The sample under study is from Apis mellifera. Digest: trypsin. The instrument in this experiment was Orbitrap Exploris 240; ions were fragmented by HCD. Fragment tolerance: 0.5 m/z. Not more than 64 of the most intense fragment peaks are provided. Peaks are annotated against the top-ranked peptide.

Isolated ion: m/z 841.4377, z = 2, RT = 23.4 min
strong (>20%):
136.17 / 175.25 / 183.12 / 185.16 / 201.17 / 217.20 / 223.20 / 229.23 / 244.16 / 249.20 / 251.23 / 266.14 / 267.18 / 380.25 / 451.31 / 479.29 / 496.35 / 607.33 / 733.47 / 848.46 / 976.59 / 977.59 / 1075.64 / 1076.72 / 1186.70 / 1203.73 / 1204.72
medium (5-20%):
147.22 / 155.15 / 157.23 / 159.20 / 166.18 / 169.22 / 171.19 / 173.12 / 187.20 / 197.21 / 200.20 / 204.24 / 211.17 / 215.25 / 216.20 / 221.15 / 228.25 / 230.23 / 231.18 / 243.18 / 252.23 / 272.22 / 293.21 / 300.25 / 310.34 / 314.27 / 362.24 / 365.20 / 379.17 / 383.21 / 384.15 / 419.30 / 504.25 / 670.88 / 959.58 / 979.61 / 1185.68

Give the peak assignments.
157.23 (y1-H2O) | 175.25 (y1) | 201.17 (a2) | 211.17 (b2-H2O) | 229.23 (b2) | 314.27 (a3) | 419.30 (y3) | 451.31 (a4) | 479.29 (b4) | 607.33 (b5) | 670.88 (y11++) | 733.47 (y6) | 848.46 (y7) | 959.58 (y8-NH3) | 976.59 (y8) | 977.59 (y8 isotope) | 1075.64 (y9) | 1076.72 (y9 isotope) | 1185.68 (y10-H2O) | 1186.70 (y10-NH3) | 1203.73 (y10) | 1204.72 (y10 isotope)

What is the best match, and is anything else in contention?
VELHQVQDSQVMIR (confidence 99%)